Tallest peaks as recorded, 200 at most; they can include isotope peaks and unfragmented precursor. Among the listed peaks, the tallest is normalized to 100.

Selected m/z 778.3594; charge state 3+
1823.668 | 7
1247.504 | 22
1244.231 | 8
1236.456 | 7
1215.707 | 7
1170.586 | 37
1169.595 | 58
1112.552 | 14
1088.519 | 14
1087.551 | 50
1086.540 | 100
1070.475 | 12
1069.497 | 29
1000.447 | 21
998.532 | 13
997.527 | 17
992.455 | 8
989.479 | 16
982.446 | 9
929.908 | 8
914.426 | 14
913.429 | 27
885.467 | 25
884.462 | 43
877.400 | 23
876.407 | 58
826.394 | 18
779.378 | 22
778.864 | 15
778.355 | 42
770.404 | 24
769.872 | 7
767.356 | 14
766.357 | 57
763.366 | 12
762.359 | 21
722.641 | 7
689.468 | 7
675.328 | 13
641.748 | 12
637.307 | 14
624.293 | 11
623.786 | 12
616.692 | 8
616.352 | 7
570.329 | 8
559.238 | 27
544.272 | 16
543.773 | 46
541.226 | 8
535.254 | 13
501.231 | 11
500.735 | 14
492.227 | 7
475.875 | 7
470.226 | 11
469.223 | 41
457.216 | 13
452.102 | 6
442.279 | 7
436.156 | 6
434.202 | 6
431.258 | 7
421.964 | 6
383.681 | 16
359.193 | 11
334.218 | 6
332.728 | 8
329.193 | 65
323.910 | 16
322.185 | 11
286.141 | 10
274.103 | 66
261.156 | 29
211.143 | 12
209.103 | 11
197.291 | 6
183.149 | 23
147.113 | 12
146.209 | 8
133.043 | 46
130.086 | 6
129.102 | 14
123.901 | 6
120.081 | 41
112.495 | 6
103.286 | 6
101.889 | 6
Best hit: AHIM[+15.9949]PAEFSSC[+57.0215]PLNSDEAVNK
ID confidence: confident
Next best: -
PTMs: oxidation on M4 and carbamidomethylation on C11
Elemental formula: C98H153N27O35S2
Calculated monoisotopic mass: 2332.0464 Da
Mass error: +4.3 ppm
Share of listed intensity explained: 55%
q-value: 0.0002
Residues the ladder does not order: A1-H2, P5-A6, D16-E17, A18-V19
Fragment matches:
- 147.113: y1
- 261.156: y2
- 431.258: y4
- 675.328: y6
- 762.359: y7
- 876.407: y8
- 989.479: y9
- 1086.540: y10
- 543.773: y10^2+
- 623.786: y11^2+
- 209.103: b2
- 322.185: b3
- 469.223: b4
- 637.307: b6
- 766.357: b7
- 383.681: b7^2+
- 913.429: b8
- 457.216: b8^2+
- 1000.447: b9
- 500.735: b9^2+
- 1247.504: b11
- 129.102: y1-H2O
- 130.086: y1-NH3
- 535.254: y10-NH3^2+
- 982.446: b9-H2O
- 1069.497: b10-H2O
- 778.355: p^3+
- 183.149: int. PL-CO
- 211.143: int. PL
- 120.081: imm F
- 133.043: imm C(cam)
- 470.226: b4 isotope
- 544.272: y10^2+ isotope
- 624.293: y11^2+ isotope
- 763.366: y7 isotope
- 767.356: b7 isotope
- 914.426: b8 isotope
- 1087.551: y10 isotope

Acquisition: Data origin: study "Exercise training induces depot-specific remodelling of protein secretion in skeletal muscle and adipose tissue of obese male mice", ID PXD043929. Sample: Mus musculus. Whole EDL and soleus muscles or 20-30 mg adipose explants incubated 4 h in carbogenated serum-free EX-CELL 325 PF CHO medium; medium centrifuged 300 x g and supernatant analysed by LC-MS/MS on LTQ Orbitrap Elite or Q Exactive HF. Sample details: material: visceral (epididymal) adipose tissue explant secretome; treatment: exercise training; health: obese; medium: EX-CELL 325 PF CHO serum-free medium. Peptides were generated by digestion with trypsin.